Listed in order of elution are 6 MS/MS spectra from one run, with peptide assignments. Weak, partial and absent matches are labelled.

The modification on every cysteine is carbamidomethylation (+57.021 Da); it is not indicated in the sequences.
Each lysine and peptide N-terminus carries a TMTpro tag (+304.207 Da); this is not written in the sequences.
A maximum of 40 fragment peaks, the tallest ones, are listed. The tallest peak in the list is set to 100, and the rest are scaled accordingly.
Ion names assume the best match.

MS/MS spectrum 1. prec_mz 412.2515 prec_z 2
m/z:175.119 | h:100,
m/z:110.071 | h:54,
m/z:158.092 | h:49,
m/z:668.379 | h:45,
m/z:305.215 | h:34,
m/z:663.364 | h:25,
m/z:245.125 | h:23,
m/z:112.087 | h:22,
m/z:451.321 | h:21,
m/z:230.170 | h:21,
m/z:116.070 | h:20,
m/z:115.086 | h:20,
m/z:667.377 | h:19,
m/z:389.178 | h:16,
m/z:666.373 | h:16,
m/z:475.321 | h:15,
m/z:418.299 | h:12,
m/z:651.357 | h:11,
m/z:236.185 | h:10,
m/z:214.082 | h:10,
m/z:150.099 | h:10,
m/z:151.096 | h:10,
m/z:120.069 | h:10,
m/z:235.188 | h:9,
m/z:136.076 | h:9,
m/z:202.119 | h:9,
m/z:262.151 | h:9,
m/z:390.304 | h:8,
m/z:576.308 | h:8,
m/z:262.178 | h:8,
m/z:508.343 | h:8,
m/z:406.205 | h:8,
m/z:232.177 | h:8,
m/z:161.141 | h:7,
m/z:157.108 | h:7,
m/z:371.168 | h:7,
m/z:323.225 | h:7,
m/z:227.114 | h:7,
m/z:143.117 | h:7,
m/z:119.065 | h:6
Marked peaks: none
First choice: no confident match

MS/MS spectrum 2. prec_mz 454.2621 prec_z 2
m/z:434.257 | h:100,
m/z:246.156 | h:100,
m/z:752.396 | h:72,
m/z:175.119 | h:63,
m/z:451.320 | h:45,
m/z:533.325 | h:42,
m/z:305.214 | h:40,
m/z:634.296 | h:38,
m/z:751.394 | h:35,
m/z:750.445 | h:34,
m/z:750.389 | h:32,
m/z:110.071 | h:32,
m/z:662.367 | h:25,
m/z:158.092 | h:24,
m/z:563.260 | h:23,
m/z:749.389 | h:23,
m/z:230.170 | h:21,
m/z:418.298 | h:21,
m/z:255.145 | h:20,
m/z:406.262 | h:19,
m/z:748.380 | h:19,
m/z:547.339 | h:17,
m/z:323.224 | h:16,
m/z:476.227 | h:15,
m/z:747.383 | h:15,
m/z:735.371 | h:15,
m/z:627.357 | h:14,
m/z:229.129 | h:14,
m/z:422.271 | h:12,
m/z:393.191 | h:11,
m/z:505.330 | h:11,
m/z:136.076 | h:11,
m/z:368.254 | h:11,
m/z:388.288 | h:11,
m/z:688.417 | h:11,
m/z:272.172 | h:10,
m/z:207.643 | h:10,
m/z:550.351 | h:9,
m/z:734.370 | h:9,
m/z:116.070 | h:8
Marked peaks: none
First choice: unassigned

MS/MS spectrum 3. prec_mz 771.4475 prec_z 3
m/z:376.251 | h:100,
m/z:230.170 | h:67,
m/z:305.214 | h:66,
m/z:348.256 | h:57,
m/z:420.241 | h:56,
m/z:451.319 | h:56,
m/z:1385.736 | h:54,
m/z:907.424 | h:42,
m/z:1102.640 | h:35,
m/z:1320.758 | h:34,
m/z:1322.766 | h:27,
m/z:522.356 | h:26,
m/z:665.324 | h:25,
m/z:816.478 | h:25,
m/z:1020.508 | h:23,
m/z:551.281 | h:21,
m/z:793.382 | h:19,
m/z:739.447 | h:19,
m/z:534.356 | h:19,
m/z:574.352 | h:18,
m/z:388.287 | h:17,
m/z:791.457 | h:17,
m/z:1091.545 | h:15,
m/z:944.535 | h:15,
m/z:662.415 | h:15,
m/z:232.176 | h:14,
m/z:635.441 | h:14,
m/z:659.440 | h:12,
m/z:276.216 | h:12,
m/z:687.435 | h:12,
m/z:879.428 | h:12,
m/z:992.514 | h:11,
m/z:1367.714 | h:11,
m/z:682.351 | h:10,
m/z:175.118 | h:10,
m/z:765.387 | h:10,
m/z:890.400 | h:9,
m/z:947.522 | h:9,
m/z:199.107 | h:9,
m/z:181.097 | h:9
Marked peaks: none
First choice: unassigned
Several fragments fit a peptide of similar m/z: DMNQNLAK [z=2] - y1 451.319, y2 522.356, b2 551.281, y3 635.441, b3 665.324, b4 793.382, b5 907.424, b6 1020.508, b7 1091.545

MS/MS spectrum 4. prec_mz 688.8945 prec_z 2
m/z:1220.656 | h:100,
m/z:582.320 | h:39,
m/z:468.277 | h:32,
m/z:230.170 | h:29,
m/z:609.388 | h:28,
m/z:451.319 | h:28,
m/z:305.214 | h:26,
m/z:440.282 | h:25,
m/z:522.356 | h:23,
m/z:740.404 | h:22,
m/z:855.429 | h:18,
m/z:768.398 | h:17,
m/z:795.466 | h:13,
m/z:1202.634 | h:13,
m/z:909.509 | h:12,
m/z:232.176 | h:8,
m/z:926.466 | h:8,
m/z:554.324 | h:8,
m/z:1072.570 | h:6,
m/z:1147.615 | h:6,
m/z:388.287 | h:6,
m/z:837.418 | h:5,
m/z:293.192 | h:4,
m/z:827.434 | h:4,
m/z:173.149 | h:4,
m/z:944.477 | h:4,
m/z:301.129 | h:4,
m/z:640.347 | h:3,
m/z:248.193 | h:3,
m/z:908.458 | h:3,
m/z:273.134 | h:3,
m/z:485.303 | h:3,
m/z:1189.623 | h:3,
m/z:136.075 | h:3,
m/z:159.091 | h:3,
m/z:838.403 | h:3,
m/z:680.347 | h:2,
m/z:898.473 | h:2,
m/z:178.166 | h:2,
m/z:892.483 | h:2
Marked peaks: none
First choice: no peptide assigned

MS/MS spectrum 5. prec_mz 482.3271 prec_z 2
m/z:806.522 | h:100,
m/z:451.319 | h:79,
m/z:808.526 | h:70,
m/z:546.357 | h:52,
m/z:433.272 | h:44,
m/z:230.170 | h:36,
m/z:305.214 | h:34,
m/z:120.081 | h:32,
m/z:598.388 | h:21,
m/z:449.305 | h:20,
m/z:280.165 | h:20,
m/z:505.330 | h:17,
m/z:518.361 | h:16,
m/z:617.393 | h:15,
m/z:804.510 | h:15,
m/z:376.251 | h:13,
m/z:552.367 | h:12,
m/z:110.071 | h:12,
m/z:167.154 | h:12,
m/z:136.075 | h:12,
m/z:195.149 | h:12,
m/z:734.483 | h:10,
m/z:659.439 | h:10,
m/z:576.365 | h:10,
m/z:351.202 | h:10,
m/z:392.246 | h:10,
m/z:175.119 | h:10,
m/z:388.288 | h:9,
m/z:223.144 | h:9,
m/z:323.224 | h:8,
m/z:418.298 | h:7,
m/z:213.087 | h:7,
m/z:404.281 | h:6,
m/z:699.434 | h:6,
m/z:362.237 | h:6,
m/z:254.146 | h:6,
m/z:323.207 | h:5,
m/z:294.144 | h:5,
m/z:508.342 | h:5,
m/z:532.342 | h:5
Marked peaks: none
First choice: no reliable match

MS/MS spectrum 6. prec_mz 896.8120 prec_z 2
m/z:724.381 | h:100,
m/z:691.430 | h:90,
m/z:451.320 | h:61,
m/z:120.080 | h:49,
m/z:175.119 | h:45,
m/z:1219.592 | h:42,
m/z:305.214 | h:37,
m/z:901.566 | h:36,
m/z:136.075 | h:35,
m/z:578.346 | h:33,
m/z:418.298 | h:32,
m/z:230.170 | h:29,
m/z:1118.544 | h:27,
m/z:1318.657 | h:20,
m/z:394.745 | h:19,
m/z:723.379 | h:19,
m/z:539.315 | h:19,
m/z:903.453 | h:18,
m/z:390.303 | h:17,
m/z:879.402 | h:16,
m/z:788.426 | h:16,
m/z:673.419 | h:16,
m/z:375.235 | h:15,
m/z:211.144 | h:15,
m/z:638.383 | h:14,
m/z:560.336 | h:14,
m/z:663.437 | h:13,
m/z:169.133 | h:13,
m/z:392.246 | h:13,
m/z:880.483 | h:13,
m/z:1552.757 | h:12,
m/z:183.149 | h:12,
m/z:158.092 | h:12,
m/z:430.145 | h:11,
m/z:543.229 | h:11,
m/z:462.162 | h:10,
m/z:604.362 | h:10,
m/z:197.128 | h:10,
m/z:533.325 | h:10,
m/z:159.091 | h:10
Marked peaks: none
First choice: no confident match

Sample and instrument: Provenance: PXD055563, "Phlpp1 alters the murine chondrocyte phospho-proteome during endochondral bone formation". The analysed material came from Mus musculus. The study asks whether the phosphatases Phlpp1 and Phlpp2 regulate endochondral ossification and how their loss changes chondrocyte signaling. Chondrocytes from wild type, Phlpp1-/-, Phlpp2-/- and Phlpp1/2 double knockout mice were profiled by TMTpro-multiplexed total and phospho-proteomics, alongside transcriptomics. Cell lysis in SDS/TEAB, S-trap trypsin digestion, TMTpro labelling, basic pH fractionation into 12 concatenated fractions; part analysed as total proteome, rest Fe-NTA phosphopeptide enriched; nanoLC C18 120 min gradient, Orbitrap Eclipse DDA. Conditions of this sample: material: chondrocytes; extract: total protein (unenriched); fraction: 04. For digestion, trypsin was used.